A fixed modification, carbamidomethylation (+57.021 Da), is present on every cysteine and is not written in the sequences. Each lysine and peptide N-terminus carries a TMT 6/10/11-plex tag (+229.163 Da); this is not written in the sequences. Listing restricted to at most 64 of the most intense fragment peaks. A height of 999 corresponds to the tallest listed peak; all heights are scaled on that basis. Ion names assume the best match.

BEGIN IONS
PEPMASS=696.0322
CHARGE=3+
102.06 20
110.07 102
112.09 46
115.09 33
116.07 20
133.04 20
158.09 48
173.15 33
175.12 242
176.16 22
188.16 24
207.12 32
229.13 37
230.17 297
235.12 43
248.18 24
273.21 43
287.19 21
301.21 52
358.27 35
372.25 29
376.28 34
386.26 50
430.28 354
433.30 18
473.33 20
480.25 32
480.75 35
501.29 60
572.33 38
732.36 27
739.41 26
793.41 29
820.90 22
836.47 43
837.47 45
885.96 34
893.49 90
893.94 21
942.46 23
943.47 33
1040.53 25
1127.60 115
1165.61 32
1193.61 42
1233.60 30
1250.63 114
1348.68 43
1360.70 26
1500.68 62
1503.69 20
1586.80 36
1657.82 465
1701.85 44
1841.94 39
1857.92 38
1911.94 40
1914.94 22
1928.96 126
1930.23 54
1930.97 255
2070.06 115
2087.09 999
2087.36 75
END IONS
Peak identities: 102.06 [E immonium]; 110.07 [H immonium]; 112.09 [R-17 immonium]; 133.04 [C(cam) immonium]; 158.09 [y1-17]; 175.12 [y1]; 229.13 [y2-17]; 230.17 [whole tag]; 273.21 [a1]; 301.21 [b1]; 372.25 [b2]; 430.28 [y4]; 480.25 [b7(2+)]; 480.75 [b7(2+) M+1]; 501.29 [b3]; 572.33 [b4]; 732.36 [b5]; 739.41 [y7]; 836.47 [y8]; 837.47 [y8 M+1]; 893.49 [y9]; 942.46 [b7-17]; 1127.60 [y11]; 1165.61 [a9]; 1193.61 [b9]; 1233.60 [b10-17]; 1250.63 [b10]
Likeliest peptide: AAEACARPHGPPPDLAAR
P(correct): 0.99
Runners-up: none close
PTMs: only the fixed ones; Formula: C86[13C]4H145N28[15N]O26S; Monoisotopic mass: 2085.0741 Da; Precursor error: +0.3 ppm; Explained intensity: 40%; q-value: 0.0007; From protein: UDP-N-acetylhexosamine pyrophosphorylase-like protein 1 (UAP1L1, Q3KQV9); Residues whose order the peaks leave open: A6-R7, P8-H9, P12-D14, L15-A17

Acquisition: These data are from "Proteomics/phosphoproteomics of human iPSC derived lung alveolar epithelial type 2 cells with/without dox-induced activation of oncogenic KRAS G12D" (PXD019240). The sample material stems from Homo sapiens. Proteins were digested with trypsin. MS instrument: Q Exactive HF-X. Multiply charged fragments may be listed at their singly charged m/z, since the data were charge-deconvoluted.